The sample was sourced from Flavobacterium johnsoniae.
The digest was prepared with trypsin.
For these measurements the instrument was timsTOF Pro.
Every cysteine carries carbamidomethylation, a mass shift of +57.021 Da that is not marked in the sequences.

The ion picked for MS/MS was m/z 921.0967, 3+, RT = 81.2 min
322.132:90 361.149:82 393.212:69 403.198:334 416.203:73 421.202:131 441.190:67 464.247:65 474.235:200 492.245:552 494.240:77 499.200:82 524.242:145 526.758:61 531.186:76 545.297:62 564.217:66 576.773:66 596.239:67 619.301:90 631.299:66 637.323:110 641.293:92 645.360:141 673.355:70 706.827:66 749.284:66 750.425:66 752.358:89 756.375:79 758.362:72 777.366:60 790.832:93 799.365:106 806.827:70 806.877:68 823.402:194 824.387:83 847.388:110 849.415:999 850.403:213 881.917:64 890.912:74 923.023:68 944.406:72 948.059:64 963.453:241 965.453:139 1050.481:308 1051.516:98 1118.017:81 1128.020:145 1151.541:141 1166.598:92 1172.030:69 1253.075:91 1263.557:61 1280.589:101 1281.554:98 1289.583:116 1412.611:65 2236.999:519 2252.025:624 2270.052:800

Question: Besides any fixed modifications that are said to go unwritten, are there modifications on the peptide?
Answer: No reportable modification.

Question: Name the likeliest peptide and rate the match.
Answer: GLSYAPYADLIWMETSNPDLDYAR
Est. probability: 99%
Other contenders: none

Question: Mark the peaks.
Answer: 849.415 = y7 | 2270.052 = y19 | 2252.025 = y19-H2O | 492.245 = b5 | 403.198 = b4-H2O | 1050.481 = y9 | 963.453 = y8 | 474.235 = b5-H2O | 823.402 = b8 | 524.242 = y4 | 1151.541 = y10 | 421.202 = b4 | 637.323 = y5 | 847.388 = y14-NH3 2+ | 799.365 = y13 2+ | 1280.589 = y11 | 1051.516 = b10 | 790.832 = y13-NH3 2+ | 752.358 = b7 | 416.203 = y7-H2O 2+ | 673.355 = internal PYADLI | 393.212 = a4 | 1263.557 = y11-NH3

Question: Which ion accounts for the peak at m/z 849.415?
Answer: Peak m/z 849.415 -> y7: the last 7 residues (PDLDYAR), charge 1+.

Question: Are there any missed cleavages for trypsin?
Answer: No, none.

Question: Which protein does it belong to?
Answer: Isocitrate lyase (BKM63_09690, A0A1J7BT80), residues 270 to 293 (other genes whose proteins hold it: 1).

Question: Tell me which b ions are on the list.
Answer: b4, b5, b7, b8 and b10.